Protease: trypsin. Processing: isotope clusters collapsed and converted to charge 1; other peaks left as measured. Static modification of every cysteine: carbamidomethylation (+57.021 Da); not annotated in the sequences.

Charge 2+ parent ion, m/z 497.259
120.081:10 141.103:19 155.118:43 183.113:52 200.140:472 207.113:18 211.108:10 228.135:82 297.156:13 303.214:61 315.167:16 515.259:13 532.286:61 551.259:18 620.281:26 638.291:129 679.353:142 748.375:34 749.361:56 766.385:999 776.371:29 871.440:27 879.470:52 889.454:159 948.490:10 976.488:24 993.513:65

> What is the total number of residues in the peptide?
8 amino acid residues.

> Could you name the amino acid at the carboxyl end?
It is lysine (K).

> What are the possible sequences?
NISFNDRK
Assignment confidence: confident, 99%

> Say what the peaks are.
- 766.39: y_6
- 200.14: a_2
- 679.35: y_5
- 228.14: b_2
- 993.51: precursor
- 532.29: y_4
- 303.21: y_2
- 749.36: y_6-17
- 879.47: y_7
- 748.38: y_6-18
- 315.17: b_3
- 297.16: b_3-18
- 515.26: y_4-17
- 120.08: F immonium
- 211.11: b_2-17

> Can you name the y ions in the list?
y2, y4, y5, y6 and y7.